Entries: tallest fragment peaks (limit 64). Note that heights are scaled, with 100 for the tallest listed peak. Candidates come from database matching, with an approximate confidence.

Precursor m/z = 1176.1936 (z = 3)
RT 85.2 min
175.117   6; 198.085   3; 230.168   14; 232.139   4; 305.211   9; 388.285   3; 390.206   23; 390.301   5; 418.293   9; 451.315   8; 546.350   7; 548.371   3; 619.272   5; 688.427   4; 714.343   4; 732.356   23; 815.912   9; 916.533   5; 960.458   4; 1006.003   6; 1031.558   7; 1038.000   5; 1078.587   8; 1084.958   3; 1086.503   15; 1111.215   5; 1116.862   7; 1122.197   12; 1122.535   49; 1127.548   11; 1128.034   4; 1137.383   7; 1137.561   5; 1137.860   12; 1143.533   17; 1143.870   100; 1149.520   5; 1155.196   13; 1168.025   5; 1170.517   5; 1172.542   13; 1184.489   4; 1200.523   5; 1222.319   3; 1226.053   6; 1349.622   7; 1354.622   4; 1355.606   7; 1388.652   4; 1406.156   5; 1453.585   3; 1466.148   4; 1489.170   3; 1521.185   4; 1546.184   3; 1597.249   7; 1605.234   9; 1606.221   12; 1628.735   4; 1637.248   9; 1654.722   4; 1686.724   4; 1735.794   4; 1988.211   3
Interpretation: [TMTpro]-LQAALDDEEAGGRPAM[Oxidation]EPGNGS[Phospho]LDLGGDSAGR (0.90)
Modifications: a TMTpro tag on the N-terminus, oxidation on M16 and phosphorylation on S22
Formula: C134[13C]7H230N41[15N]2O58PS
Calculated mass: 3525.6004 Da
Bonds covered: 14 of 31
Matched peaks:
175.117   6 y1; 198.085   3 unassigned; 230.168   14 unassigned; 232.139   4 y2; 305.211   9 intact tag; 388.285   3 unassigned; 390.206   23 y4; 390.301   5 a1; 418.293   9 b1; 451.315   8 unassigned; 546.350   7 b2; 548.371   3 unassigned; 619.272   5 y7; 688.427   4 b4; 714.343   4 y8-H2O; 732.356   23 y8; 815.912   9 b13^2; 916.533   5 b6; 960.458   4 y10; 1006.003   6 unassigned; 1031.558   7 b7; 1038.000   5 b17^2; 1078.587   8 unassigned; 1084.958   3 unassigned; 1086.503   15 y12-H3PO4; 1111.215   5 unassigned; 1116.862   7 unassigned; 1122.197   12 unassigned; 1122.535   49 unassigned; 1127.548   11 unassigned; 1128.034   4 unassigned; 1137.383   7 unassigned; 1137.561   5 unassigned; 1137.860   12 unassigned; 1143.533   17 precursor-H3PO4^3; 1143.870   100 unassigned; 1149.520   5 unassigned; 1155.196   13 unassigned; 1168.025   5 unassigned; 1170.517   5 precursor-NH3^3; 1172.542   13 unassigned; 1184.489   4 y12; 1200.523   5 unassigned; 1222.319   3 unassigned; 1226.053   6 unassigned; 1349.622   7 unassigned; 1354.622   4 y15-H3PO4; 1355.606   7 unassigned; 1388.652   4 unassigned; 1406.156   5 unassigned; 1453.585   3 unassigned; 1466.148   4 unassigned; 1489.170   3 unassigned; 1521.185   4 unassigned; 1546.184   3 unassigned; 1597.249   7 unassigned; 1605.234   9 unassigned; 1606.221   12 unassigned; 1628.735   4 unassigned; 1637.248   9 unassigned; 1654.722   4 unassigned; 1686.724   4 unassigned; 1735.794   4 unassigned; 1988.211   3 unassigned

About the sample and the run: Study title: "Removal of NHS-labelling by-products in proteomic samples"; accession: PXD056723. The study covers Homo sapiens and Bos taurus. Experimental condition: strain: Expi293; material: cell line tryptic peptides; treatment: pooled quench conditions; extract: phosphopeptide enriched (Zr IMAC); pooled channels: Tris, hydroxylamine, methylamine quench. Digestion of the proteins employed trypsin. Peptides were fragmented with HCD and the spectra were recorded on Orbitrap Ascend.